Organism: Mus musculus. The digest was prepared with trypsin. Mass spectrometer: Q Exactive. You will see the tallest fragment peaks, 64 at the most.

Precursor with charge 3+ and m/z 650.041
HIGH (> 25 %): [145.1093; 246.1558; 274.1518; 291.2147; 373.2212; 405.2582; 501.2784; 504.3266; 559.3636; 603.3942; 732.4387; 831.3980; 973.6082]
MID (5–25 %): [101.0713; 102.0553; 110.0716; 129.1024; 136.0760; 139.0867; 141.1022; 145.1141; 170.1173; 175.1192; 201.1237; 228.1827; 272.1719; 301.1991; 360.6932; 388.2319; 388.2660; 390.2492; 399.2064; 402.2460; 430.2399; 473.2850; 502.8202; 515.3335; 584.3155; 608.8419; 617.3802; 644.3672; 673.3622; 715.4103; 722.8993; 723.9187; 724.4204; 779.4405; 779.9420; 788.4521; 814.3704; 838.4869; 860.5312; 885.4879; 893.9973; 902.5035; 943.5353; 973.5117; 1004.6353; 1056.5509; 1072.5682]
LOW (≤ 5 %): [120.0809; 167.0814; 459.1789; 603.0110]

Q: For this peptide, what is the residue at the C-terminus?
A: K = lysine.

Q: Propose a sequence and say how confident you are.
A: (+144.10)-EVQTNDLK(+144.10)EVVNK(+144.10)
ID confidence: secure, 99%

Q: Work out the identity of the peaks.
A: 559.3636 is y7^2+; 291.2147 is y1; 145.1093 is whole tag; 405.2582 is y2; 274.1518 is b1; 504.3266 is y3; 831.3980 is b6; 246.1558 is a1; 373.2212 is b2; 501.2784 is b3; 732.4387 is y5; 603.3942 is y4; 673.3622 is b9^2+; 388.2319 is y2-NH3; 724.4204 is y10^2+; 779.9420 is y11-NH3^2+; 502.8202 is y6^2+; 608.8419 is b8^2+; 814.3704 is b6-NH3; 101.0713 is immonium Q; 788.4521 is y11^2+; 722.8993 is b10^2+; 1004.6353 is y6; 102.0553 is immonium E; 584.3155 is b4-H2O; 779.4405 is y11-H2O^2+; 402.2460 is internal K(+144.10)E; 515.3335 is internal LK(+144.10)E; 473.2850 is a3; 715.4103 is y5-NH3; 644.3672 is p-NH3^3+

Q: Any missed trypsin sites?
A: The number of missed sites is 1: after K8.

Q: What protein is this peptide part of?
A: Small ribosomal subunit protein eS1 (Rps3a, P97351), residues 175 to 187 (shared; other genes: 1).

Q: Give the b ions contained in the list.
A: b1, b2, b3, b6, b8, b9 and b10.

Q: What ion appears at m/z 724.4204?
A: Identity of m/z 724.4204: y10^2+ - the last 10 residues (TNDLKEVVNK), charge 2+.